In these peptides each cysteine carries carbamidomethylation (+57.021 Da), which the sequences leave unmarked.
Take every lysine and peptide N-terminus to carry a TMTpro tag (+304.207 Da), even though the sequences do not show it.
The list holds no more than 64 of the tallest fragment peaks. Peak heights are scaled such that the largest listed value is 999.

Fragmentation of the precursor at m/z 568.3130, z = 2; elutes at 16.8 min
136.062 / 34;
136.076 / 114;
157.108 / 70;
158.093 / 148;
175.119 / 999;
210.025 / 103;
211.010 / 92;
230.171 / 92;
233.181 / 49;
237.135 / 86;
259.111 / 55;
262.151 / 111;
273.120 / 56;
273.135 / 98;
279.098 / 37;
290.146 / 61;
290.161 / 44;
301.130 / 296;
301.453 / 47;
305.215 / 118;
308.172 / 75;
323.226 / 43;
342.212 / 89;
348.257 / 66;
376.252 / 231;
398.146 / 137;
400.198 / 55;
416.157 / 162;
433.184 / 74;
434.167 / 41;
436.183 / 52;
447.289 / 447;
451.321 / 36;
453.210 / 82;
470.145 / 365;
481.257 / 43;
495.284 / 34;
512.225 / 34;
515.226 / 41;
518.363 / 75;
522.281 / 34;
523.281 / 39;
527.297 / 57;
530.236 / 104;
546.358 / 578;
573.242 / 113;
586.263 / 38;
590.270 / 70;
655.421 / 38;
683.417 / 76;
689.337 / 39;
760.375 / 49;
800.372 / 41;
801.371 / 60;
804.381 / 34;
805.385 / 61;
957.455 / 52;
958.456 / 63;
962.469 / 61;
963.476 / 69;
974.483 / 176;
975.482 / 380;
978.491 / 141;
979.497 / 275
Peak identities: 175.119 is y1, 290.146 is y2, 453.210 is y3, 590.270 is y4, 689.337 is y5, 760.375 is y6, 376.252 is b1, 447.289 is b2, 546.358 is b3, 683.417 is b4, 342.212 is b4^2, 481.257 is b6^2, 157.108 is y1-H2O, 158.093 is y1-NH3, 273.120 is y2-NH3, 436.183 is y3-NH3, 573.242 is y4-NH3, 348.257 is a1, 518.363 is a3, 655.421 is a4, 237.135 is internal VH, 273.135 is internal HY-CO, 279.098 is internal YD, 301.130 is internal HY, 308.172 is internal AVH, 400.198 is internal VHY, 416.157 is internal HYD, 515.226 is internal VHYD, 136.076 is imm. Y, 305.215 is whole tag
Proposed sequence: AAVHYDR, 99%
Modified residues: only the fixed ones
Molecular formula: C44[13C]7H79N13[15N]2O14
Calculated monoisotopic mass: 1134.6106 Da
Backbone bonds with an ion: 6 of 6
From protein: THO complex subunit 4 (Alyref, O08583)

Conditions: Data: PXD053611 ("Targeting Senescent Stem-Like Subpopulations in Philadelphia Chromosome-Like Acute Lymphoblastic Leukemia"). The origin of the sample is Mus musculus. The sample: run type: fraction series; material: leukemia cells from xenograft; health: CRLF2-rearranged Ph-like B-cell acute lymphoblastic leukemia; treatment: ruxolitinib in vivo; extract: TiO2 phosphopeptide enrichment; mixed channels: ruxolitinib 0, 3, 7, 28, 56 days in two xenograft models; fraction: 11. Enzyme used for proteolysis: trypsin. MS/MS on Q Exactive HF, fragmentation by HCD.